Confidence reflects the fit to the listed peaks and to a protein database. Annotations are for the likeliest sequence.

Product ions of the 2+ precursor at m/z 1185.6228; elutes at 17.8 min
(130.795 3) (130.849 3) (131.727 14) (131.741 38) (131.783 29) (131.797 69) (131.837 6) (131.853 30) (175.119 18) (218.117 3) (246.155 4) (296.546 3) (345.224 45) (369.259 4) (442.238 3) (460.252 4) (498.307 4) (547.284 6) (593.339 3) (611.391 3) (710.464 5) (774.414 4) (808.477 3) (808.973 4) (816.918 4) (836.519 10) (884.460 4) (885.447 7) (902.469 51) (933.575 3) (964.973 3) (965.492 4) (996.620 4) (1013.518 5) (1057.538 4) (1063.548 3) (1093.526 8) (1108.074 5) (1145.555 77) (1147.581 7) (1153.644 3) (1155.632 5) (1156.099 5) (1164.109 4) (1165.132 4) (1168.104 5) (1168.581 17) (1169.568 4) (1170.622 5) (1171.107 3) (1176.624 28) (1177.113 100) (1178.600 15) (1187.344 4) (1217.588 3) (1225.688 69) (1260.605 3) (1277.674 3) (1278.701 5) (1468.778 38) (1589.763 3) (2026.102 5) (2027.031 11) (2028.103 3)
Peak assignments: 175.119 y1; 246.155 y2; 345.224 y3; 460.252 y4; 547.284 y5; 774.414 y7; 902.469 y8; 1145.555 y11; 1260.605 y12; 1589.763 y15; 369.259 b3; 498.307 b4; 611.391 b5; 710.464 b6; 996.620 b9; 1225.688 b11; 1468.778 b14; 1013.518 b19^2; 442.238 y4-H2O; 884.460 y8-H2O; 885.447 y8-NH3; 1176.624 prec-H2O^2; 1177.113 prec-NH3^2
Assignment: IVREIVASKNDGADQNISDVAR
Chance of being right: 0.99
Modified residues: none; Elemental formula: C98H168N32O36; Calculated monoisotopic mass: 2369.2299 Da; Error: +0.5 ppm; Share of listed intensity explained: 57%; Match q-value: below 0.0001; Protein match: DUF58 domain-containing protein (Amuc_1780, B2UMP2); Position in protein: 148-169; Measured neutral mass: 2369.231 Da

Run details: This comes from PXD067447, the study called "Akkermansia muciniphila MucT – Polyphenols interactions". The sample was taken from Akkermansia muciniphila ATCC BAA-835. Recorded for this sample: strain: MucT (ATCC BAA-835); material: cells; medium: basal medium; treatment: vehicle control; time: 21 h. For digestion, trypsin was used. Tandem mass spectra were obtained on Orbitrap Exploris 480 by means of HCD fragmentation.